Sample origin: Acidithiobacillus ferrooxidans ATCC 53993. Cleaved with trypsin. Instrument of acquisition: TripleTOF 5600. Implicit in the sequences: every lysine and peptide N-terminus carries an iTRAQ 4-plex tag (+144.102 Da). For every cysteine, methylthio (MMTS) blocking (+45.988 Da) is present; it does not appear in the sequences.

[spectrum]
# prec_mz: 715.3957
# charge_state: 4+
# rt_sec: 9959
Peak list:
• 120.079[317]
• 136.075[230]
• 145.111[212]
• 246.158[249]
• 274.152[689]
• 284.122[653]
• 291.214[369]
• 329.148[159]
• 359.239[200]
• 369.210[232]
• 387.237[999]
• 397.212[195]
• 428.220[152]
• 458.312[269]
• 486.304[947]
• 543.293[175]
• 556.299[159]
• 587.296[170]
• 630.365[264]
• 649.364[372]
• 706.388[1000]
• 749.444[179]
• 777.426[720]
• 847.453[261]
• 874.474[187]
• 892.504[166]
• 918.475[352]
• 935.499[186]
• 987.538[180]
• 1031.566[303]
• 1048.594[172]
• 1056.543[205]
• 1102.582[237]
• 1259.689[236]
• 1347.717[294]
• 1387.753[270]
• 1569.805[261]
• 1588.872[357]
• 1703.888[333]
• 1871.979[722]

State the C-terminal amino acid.
Arginine, symbol R.

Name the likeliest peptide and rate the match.
EIVYGAPLPADLQAEVLAGYAELRR
Chance of being right: 99%

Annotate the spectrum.
935.50 (y8); 1048.59 (y9); 1347.72 (y12); 1588.87 (y14); 1703.89 (y15); 1871.98 (y17); 274.15 (b1); 387.24 (b2); 486.30 (b3); 649.36 (b4); 706.39 (b5); 777.43 (b6); 874.47 (b7); 987.54 (b8); 847.45 (y7-NH3); 918.48 (y8-NH3); 1031.57 (y9-NH3); 1259.69 (y11-NH3); 246.16 (a1); 359.24 (a2); 458.31 (a3); 284.12 (internal PAD); 136.08 (Imm-Y)

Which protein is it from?
Phosphoenolpyruvate synthase (DN052_00360, A0A2W1KGQ2), residues 89 to 113.

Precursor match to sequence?
Theoretical m/z 715.3938; mass error +2.7 ppm.